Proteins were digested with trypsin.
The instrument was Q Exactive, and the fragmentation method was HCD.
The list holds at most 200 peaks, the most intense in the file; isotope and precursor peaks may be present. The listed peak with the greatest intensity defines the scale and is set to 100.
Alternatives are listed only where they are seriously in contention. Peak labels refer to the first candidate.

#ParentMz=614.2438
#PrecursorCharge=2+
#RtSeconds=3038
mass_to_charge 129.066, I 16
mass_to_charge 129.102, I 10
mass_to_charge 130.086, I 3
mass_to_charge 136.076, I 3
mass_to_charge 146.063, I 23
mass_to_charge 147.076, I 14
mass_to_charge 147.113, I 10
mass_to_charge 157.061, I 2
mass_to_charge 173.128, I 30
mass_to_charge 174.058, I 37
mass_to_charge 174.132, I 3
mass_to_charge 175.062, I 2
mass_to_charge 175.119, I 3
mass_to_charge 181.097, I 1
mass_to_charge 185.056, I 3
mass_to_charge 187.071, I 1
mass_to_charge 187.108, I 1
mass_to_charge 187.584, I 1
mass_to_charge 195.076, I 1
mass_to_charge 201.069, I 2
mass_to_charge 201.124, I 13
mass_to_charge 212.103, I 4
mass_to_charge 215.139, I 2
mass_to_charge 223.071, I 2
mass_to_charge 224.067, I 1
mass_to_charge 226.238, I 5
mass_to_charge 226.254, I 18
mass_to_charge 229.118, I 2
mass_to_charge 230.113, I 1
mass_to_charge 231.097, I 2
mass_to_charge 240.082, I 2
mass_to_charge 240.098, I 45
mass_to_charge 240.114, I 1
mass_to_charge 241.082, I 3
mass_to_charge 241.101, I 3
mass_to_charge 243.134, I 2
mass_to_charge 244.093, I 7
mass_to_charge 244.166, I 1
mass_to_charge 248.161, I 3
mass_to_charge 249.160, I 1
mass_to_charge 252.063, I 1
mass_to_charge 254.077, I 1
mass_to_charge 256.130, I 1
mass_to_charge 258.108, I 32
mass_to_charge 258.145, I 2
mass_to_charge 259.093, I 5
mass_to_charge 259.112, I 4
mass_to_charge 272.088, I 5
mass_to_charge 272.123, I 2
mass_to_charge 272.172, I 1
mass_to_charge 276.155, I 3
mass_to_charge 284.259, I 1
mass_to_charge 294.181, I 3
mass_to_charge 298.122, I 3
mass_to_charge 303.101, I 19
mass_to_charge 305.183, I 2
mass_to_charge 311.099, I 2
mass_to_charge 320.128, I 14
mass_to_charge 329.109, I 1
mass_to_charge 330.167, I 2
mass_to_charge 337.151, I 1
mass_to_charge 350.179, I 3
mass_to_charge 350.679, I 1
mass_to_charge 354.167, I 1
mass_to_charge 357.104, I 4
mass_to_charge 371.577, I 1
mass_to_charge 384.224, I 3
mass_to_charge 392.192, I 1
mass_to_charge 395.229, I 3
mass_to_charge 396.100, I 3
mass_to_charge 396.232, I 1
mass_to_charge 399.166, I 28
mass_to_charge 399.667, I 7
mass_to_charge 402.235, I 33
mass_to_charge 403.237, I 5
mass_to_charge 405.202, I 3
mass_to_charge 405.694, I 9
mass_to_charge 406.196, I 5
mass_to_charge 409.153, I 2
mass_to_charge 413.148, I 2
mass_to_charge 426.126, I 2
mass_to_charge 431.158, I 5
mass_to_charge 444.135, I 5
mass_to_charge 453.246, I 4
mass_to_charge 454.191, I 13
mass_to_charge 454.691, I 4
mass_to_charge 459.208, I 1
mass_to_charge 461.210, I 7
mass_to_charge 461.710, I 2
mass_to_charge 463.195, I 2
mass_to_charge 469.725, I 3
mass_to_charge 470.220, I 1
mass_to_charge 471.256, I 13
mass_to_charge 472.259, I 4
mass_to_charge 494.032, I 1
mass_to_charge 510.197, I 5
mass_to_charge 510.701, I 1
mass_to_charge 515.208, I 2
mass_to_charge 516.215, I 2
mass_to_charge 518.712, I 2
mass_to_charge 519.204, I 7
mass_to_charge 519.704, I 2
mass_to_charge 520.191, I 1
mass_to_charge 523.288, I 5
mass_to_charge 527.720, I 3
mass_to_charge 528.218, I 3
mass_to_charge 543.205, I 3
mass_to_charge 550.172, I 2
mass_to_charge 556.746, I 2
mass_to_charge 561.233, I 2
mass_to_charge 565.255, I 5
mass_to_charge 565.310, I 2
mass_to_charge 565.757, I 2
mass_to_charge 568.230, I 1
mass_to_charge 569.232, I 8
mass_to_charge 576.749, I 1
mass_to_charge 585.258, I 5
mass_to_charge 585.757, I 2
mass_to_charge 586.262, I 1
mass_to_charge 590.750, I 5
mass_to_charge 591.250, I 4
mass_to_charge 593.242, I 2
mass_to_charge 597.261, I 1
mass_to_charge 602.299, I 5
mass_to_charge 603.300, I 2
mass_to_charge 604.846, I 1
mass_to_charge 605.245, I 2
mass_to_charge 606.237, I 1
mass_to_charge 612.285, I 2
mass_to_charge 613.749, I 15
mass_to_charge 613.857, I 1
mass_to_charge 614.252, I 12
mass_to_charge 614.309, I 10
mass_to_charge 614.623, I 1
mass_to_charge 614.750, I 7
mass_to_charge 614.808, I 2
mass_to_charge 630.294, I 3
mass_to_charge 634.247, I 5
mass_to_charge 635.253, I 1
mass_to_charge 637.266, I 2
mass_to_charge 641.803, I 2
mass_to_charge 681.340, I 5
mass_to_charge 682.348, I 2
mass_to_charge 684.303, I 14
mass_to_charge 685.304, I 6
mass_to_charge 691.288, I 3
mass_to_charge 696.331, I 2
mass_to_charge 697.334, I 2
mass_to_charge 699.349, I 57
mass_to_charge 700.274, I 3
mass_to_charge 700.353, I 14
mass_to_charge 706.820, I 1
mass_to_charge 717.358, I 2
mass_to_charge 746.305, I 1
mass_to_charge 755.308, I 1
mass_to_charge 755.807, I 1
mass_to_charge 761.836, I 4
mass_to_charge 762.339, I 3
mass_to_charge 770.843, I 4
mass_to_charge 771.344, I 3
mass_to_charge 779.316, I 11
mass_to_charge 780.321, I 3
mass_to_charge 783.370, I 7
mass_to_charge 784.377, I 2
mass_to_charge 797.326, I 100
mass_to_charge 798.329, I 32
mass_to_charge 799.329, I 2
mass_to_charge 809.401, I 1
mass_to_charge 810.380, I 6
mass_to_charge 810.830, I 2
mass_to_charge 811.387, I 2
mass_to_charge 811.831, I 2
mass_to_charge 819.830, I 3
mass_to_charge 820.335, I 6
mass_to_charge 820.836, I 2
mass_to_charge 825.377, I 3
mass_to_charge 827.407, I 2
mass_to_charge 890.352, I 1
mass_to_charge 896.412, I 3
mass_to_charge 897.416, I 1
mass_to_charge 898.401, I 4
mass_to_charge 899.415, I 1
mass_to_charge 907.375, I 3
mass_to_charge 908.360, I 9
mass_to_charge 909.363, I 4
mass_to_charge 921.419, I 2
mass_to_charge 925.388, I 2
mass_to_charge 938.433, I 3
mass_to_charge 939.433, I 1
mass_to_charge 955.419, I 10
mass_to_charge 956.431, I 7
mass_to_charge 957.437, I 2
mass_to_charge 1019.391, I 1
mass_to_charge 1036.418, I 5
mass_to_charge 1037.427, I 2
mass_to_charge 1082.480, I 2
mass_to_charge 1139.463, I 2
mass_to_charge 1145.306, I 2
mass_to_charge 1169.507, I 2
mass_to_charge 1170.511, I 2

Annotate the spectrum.
797.326,y7
699.349,y7-H3PO4
240.098,EQ-H2O internal
174.058,b1
402.235,y4
258.108,EQ internal
798.329,y7 iso1
399.166,y7^2+
146.063,a1
303.101,b2
700.353,y7-H3PO4 iso1
471.256,y5-H3PO4
454.191,y8-H2O^2+
779.316,y7-H2O
147.113,y1
129.102,y1-H2O
908.360,y8-NH3
569.232,y5
519.204,y9-NH3^2+
399.667,y7^2+ iso1
565.255,precursor-H3PO4^2+
602.299,y6-H3PO4
431.158,b3
510.197,b4-H2O
403.237,y4 iso1
1036.418,y9-H2O
259.112,EQ internal iso1
909.363,y8-NH3 iso1
454.691,y8-H2O^2+ iso1
472.259,y5-H3PO4 iso1
700.274,y6
241.101,EQ-H2O internal iso1
528.218,b4
350.179,y7-H3PO4^2+
248.161,y2
396.100,PMS[+79.9663] internal
384.224,y4-H2O
780.321,y7-H2O iso1
130.086,y1-NH3
907.375,y8-H2O
527.720,y9^2+
827.407,y8-H3PO4
799.329,y7 iso2
519.704,y9-NH3^2+ iso1
518.712,y9-H2O^2+
550.172,PMS[+79.9663]PG internal
565.757,precursor-H3PO4^2+ iso1
603.300,y6-H3PO4 iso1
175.062,b1 iso1
305.183,y3
463.195,y8^2+
413.148,b3-H2O
1037.427,y9-H2O iso1
925.388,y8
350.679,y7-H3PO4^2+ iso1
256.130,PGT internal
230.113,EQ-CO internal

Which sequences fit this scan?
[+42.0106]-MEQPMS[+79.9663]PGTK (confident, 99%)

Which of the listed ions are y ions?
y1, y2, y3, y4, y5, y6, y7, y8 and y9.

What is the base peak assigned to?
The identity of the m/z 797.326 peak is y7: the last 7 residues (PMSPGTK), charge 1+.

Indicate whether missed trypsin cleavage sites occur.
No missed cleavages.

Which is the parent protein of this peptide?
ASCH domain-containing protein (At3g03320, A0A654F3P9), residues 1 to 10; it is shared, with other genes numbering 2.